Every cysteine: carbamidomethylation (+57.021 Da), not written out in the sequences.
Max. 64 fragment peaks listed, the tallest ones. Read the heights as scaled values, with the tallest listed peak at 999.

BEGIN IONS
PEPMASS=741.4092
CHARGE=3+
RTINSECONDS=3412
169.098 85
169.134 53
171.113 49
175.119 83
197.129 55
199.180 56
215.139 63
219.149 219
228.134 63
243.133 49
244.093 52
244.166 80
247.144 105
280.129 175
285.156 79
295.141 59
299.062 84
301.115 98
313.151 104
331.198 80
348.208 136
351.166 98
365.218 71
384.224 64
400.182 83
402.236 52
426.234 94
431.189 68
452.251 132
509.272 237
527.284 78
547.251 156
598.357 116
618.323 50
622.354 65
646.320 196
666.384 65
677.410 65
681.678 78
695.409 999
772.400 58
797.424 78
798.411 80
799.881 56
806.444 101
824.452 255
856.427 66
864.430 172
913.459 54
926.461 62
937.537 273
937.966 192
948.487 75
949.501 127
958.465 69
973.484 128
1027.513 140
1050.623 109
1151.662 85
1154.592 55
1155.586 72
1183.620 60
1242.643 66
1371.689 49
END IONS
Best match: VFDGGAVPTNLTLLEPPVASPK - very high
Matched intensity: 61%
Bond coverage: 13 of 21
From protein: Secreted protein (Partial) (FRAAL3695, Q0RJH4)
Protein positions: 163-184
Measured neutral mass: 2221.206 Da
Interpreted peaks: 169.134 internal-VP-CO, 171.113 internal-AV, 197.129 internal-VP, 215.139 internal-LT, 219.149 a2, 228.134 internal-NL, 243.133 internal-LE, 244.166 y2, 247.144 b2, 285.156 internal-GGAV, 295.141 internal-PTN-H2O, 301.115 internal-DGGA, 313.151 internal-PTN, 331.198 y3, 348.208 y7²⁺, 365.218 internal-PPVA, 384.224 y4-H2O, 402.236 y4, 426.234 internal-PTNL, 452.251 internal-PPVAS, 527.284 internal-PTNLT, 547.251 b6, 598.357 y6, 618.323 a7, 646.320 b7, 695.409 y7, 806.444 y8-H2O, 824.452 y8, 937.537 y9, 958.465 b10, 1050.623 y10, 1151.662 y11, 1154.592 b12-H2O, 1155.586 b12-H2O M+1

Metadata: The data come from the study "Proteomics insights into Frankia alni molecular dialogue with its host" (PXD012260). Sample origin: Frankia alni ACN14a. Recorded for this sample: strain: ACN14a. The protease here was trypsin. The mass spectrometer used for acquisition was Q Exactive.